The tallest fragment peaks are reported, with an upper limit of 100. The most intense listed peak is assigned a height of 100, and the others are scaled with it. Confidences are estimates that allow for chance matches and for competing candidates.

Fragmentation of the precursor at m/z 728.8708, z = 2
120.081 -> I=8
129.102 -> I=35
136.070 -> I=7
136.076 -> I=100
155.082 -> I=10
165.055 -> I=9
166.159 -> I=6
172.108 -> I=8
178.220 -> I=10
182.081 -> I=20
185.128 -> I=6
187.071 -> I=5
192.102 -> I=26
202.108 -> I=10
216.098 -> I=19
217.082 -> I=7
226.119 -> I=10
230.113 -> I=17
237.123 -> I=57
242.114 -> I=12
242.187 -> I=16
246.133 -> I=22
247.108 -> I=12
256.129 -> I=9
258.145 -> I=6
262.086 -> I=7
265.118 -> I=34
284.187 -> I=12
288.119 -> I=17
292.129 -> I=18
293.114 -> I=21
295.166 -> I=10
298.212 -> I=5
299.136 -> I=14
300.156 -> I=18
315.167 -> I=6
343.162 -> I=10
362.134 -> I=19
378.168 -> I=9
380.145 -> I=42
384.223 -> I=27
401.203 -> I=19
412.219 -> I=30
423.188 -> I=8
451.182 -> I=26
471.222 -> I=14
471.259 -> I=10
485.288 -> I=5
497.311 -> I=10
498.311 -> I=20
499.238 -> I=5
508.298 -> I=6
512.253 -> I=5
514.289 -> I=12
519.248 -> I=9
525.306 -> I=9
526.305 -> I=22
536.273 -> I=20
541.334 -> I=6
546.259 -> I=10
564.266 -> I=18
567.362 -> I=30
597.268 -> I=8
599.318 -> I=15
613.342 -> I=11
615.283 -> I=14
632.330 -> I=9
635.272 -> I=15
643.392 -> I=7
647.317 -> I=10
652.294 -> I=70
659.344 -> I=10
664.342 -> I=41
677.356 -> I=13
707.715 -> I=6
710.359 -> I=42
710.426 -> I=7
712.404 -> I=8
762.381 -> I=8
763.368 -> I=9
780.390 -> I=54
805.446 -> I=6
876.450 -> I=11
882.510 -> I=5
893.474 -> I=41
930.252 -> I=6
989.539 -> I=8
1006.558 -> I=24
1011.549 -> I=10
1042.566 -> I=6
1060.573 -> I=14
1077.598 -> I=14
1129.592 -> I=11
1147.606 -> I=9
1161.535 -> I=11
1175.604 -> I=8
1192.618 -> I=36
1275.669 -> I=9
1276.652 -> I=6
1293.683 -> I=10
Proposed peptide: YTDALLKPSASQY (99%)
Modifications: none
Calculated mass: 1455.7246 Da
Error: +1.7 ppm
Intensity explained: 60%
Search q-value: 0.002
Protein: Centrosome-associated protein 350 (CEP350, Q5VT06)
Protein's organism: Homo sapiens
Neutral mass: 1455.727 Da
Ion assignments: 182.081 [y1], 652.294 [y6], 780.390 [y7], 893.474 [y8], 1006.558 [y9], 1077.598 [y10], 1192.618 [y11], 1293.683 [y12], 265.118 [b2], 380.145 [b3], 451.182 [b4], 564.266 [b5], 677.356 [b6], 805.446 [b7], 989.539 [b9], 1060.573 [b10], 1147.606 [b11], 1275.669 [b12], 292.129 [y2-H2O], 293.114 [y2-NH3], 635.272 [y6-NH3], 762.381 [y7-H2O], 763.368 [y7-NH3], 876.450 [y8-NH3], 1175.604 [y11-NH3], 1276.652 [y12-NH3], 247.108 [b2-H2O], 362.134 [b3-H2O], 546.259 [b5-H2O], 659.344 [b6-H2O], 1042.566 [b10-H2O], 1129.592 [b11-H2O], 237.123 [a2], 423.188 [a4], 536.273 [a5], 185.128 [internal-AL], 187.071 [internal-DA], 216.098 [internal-SQ], 217.082 [internal-TD], 242.187 [internal-LK], 256.129 [internal-PSA], 288.119 [internal-TDA], 298.212 [internal-ALL], 300.156 [internal-DAL], 343.162 [internal-PSAS], 384.223 [internal-KPSA], 401.203 [internal-TDAL], 471.222 [internal-PSASQ], 136.076 [immonium Y]

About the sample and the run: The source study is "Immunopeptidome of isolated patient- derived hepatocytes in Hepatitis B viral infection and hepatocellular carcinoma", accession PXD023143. Origin (species): Homo sapiens. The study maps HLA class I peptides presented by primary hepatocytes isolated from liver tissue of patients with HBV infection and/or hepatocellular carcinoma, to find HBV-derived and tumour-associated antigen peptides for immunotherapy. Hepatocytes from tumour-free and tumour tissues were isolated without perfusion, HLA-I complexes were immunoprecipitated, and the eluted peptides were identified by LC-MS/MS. Sample details: extract: HLA-I bound peptides (immunoprecipitation). Digestion: none; peptides measured without protease treatment. Fragment spectra were generated by HCD and measured on Orbitrap Fusion Lumos.